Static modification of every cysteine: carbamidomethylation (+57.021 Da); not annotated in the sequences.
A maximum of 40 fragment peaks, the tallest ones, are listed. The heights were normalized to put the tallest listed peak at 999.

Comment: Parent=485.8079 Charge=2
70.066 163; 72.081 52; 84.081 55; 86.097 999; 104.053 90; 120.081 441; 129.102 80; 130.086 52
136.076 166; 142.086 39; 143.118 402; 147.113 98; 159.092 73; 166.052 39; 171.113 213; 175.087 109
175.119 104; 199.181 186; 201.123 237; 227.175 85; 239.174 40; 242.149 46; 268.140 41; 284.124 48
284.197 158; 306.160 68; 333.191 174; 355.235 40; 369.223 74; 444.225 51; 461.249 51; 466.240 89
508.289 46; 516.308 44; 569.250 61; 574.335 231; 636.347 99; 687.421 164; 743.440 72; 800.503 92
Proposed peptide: GLLILQWK, almost certain
PTMs: none | Calculated mass: 969.6011 Da | Precursor mass error: +0.1 ppm | Share of listed intensity explained: 61% | Protein: Mitochondrial import receptor subunit TOM70 (PSYICH_LOCUS605, A0A9P0G6I2)
Fragment annotation:
K-NH3 immonium: 84.081
L/I immonium: 86.097
y1-H2O: 129.102
y1-NH3: 130.086
a2: 143.118
y1: 147.113
W immonium: 159.092
b2: 171.113
internal LL-CO: 199.181
internal LL: 227.175
internal LQ: 242.149
b3: 284.197
y2: 333.191
internal ILQ: 355.235
y3-NH3: 444.225
y3: 461.249
y4: 574.335
y5: 687.421
y6: 800.503

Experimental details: Biological source: Psylliodes chrysocephalus. Sample conditions: material: whole body, adult females (pool of 4). enzyme=trypsin. Spectra were acquired by HCD fragmentation; the instrument was Q Exactive.